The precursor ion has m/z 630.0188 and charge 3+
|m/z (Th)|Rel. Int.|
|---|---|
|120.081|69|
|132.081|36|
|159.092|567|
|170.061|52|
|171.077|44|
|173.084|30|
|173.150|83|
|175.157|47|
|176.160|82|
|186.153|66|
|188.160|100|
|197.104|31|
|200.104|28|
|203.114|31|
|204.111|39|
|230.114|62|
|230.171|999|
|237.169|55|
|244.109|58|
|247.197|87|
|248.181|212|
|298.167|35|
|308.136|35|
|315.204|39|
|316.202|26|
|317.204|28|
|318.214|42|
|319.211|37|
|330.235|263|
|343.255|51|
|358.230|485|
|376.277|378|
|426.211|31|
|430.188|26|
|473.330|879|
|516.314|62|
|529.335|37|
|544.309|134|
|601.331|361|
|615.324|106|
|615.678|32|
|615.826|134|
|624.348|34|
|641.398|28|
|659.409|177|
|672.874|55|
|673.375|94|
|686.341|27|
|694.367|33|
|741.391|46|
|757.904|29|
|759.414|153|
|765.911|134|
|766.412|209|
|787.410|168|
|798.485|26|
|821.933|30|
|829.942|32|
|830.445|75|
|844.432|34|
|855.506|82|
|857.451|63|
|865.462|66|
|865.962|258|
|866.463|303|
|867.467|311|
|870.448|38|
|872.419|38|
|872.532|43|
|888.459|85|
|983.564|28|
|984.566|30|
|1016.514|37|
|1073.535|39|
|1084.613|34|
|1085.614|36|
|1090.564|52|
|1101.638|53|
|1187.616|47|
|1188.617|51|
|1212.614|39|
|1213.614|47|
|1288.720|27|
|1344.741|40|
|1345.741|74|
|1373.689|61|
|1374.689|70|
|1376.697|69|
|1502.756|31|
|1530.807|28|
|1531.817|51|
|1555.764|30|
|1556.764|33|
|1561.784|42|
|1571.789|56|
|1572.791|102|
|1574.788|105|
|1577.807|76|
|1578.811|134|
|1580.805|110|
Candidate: [+229.1629]-QWGWTQGRWPK[+229.1629], probability 99%
PTMs: a TMT 6/10/11-plex tag on the N-terminus and a TMT 6/10/11-plex tag on K11
Chemical formula: C84[13C]8H132N22[15N]2O19
Monoisotopic mass: 1887.0310 Da
Explained intensity: 61%
Bond coverage: 10 of 10
Protein's organism: Mus musculus
Observed mass: 1887.035 Da
Order taken from the database: none
Peak annotations: 159.09 (immonium W) | 230.11 (int. TQ) | 230.17 (intact tag) | 237.17 (y2²⁺) | 244.11 (int. WG) | 330.24 (a1) | 358.23 (b1) | 376.28 (y1) | 430.19 (int. WGW) | 473.33 (y2) | 516.31 (a2) | 544.31 (b2) | 601.33 (b3) | 615.32 (b8²⁺) | 615.83 (b8²⁺+i) | 624.35 (prec-NH3³⁺) | 641.40 (y3-H2O) | 659.41 (y3) | 672.87 (y9²⁺) | 759.41 (a4) | 765.91 (y10²⁺) | 766.41 (y10²⁺+i) | 787.41 (b4) | 798.49 (y4-NH3) | 855.51 (y5-NH3) | 870.45 (b5-H2O) | 872.53 (y5) | 888.46 (b5) | 983.56 (y6-NH3) | 984.57 (y6-NH3+i) | 1016.51 (b6) | 1073.54 (b7) | 1084.61 (y7-NH3) | 1085.61 (y7-NH3+i) | 1101.64 (y7) | 1212.61 (b8-NH3) | 1213.61 (b8-NH3+i) | 1344.74 (y9) | 1530.81 (y10) | 1531.82 (y10+i)

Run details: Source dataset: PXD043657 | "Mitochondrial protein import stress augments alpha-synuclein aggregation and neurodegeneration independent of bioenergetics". Organism(s): Mus musculus. The sample: material: spinal cord, Triton X-100 insoluble fraction; extract: 0.5% Triton X-100 insoluble fraction. Enzyme: trypsin. Spectrometer: Orbitrap Fusion Lumos.